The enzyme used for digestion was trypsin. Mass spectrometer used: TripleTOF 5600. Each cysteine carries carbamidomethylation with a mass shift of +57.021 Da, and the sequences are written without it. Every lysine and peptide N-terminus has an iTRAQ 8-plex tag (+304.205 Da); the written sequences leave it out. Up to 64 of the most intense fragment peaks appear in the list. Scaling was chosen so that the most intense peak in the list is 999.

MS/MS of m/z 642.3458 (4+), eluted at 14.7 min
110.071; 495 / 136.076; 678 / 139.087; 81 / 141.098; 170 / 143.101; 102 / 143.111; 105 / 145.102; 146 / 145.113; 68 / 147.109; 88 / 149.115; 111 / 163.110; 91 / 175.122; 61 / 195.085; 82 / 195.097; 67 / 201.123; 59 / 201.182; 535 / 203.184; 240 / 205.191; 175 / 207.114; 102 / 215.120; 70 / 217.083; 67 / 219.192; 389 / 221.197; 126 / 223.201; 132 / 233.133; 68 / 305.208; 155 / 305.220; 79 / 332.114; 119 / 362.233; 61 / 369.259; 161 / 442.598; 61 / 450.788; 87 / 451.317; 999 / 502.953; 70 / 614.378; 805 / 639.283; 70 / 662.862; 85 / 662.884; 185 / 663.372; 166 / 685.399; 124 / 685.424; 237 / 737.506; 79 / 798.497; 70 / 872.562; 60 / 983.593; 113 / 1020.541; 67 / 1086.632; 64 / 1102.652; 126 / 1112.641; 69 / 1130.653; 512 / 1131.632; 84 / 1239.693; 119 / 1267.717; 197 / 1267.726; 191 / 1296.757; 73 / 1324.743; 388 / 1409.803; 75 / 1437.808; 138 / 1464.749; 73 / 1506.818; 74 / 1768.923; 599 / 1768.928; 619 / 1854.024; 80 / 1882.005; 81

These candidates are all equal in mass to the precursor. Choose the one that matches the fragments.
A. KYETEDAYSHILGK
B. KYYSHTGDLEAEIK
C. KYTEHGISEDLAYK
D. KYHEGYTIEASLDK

C
Count of matched b and y ions: 5 for A, 4 for B, 14 for C and 4 for D.

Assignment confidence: 99%
Fragment annotation:
mz,ion
451.317,y1
614.378,y2
685.424,y3
798.497,y4
737.506,b1
369.259,b1²⁺
450.788,b2²⁺
1130.653,b4
1267.726,b5
1324.743,b6
662.884,b6²⁺
1437.808,b7
1768.928,b10
1882.005,b11
983.593,b3-H2O
1112.641,b4-H2O
1506.818,b8-H2O
872.562,a2
1102.652,a4
1296.757,a6
1854.024,a11
195.085,internal-HG
201.123,internal-IS
217.083,internal-SE
110.071,Imm-H
136.076,Imm-Y
305.208,whole tag